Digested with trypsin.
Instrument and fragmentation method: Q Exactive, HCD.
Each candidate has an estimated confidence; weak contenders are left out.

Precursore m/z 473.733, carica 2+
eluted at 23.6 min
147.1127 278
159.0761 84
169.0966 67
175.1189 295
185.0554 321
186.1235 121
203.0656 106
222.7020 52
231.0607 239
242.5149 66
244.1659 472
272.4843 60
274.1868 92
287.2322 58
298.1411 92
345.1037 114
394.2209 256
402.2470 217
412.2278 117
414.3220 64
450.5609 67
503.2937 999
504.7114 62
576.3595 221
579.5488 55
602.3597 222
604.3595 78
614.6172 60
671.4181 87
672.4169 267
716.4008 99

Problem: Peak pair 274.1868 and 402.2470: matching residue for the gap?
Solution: Subtraction gives 128.0602, which matches the residue mass of glutamine (Q) (128.0586).

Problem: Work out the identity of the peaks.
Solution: 175.1189: y1, 274.1868: y2, 402.2470: y3, 503.2937: y4, 602.3597: y5, 716.4008: y6, 231.0607: b2, 345.1037: b3, 203.0656: a2

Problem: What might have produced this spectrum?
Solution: DDNVTQVR
Match confidence: 99%

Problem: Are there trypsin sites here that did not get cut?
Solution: There are none.

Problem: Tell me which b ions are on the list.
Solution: b2 and b3.